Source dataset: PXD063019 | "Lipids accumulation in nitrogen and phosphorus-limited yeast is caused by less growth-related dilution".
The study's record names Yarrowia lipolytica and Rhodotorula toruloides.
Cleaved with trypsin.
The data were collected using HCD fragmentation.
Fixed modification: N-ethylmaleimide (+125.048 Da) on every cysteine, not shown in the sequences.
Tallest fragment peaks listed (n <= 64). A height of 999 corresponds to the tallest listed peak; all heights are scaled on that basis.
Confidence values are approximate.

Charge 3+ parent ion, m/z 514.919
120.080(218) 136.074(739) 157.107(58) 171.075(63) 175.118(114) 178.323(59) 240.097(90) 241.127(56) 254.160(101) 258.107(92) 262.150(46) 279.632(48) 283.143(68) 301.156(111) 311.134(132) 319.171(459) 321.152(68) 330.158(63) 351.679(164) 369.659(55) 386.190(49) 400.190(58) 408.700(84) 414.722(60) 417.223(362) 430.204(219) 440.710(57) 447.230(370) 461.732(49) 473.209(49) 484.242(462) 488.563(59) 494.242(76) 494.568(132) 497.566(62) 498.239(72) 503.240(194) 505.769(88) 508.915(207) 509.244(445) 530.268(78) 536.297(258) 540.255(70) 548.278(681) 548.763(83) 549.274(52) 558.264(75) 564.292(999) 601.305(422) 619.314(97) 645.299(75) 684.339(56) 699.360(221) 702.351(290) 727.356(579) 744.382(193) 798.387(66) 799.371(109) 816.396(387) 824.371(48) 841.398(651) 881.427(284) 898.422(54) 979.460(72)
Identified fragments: 120.080 -> Imm-F, 136.074 -> Imm-Y, 157.107 -> y1-H2O, 175.118 -> y1, 254.160 -> b2, 262.150 -> y2, 301.156 -> y6-H2O++, 319.171 -> y3, 351.679 -> y7++, 400.190 -> y8-NH3++, 408.700 -> y8++, 417.223 -> b3, 430.204 -> y4-NH3, 447.230 -> y4, 498.239 -> b8++, 508.915 -> p-H2O+++, 509.244 -> p-NH3+++, 530.268 -> y5-H2O, 536.297 -> a4, 540.255 -> b9-NH3++, 548.278 -> y5, 548.763 -> b9++, 564.292 -> b4, 601.305 -> y6-H2O, 619.314 -> y6, 645.299 -> y11++, 684.339 -> y7-H2O, 699.360 -> a5, 702.351 -> y7, 727.356 -> b5, 798.387 -> y8-H2O, 799.371 -> y8-NH3, 816.396 -> y8, 824.371 -> b6-NH3, 841.398 -> b6, 979.460 -> y9
Top hit: RPYFYNT(-h2o)ATQGSR, 0.80; anything else, 0.20